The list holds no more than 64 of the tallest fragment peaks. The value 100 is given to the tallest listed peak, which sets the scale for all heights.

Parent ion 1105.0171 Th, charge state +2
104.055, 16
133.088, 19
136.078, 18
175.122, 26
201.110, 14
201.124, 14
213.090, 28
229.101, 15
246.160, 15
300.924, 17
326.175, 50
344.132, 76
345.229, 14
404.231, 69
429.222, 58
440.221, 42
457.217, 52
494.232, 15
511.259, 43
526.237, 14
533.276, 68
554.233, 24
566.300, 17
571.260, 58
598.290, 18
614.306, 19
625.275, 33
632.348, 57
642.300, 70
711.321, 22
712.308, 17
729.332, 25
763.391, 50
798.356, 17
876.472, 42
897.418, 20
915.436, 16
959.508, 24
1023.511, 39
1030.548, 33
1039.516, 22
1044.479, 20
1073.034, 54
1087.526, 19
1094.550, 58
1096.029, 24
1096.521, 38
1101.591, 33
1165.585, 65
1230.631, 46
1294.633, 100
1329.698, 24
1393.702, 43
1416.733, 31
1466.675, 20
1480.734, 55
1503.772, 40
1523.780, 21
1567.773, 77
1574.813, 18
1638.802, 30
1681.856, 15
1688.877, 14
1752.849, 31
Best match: DIGYFFPDTDDAFKDIDSK, 60% or anything else, 40%
What each peak is: 1466.675 y13, 136.078 immonium Y, 798.356 y14-H2O++, 201.124 a2

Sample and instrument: Experimental condition: material: bacterial cells; medium: meat simulation medium; time: exponential growth phase. Proteolysis: trypsin. Instrument and fragmentation method: Q Exactive HF-X, HCD.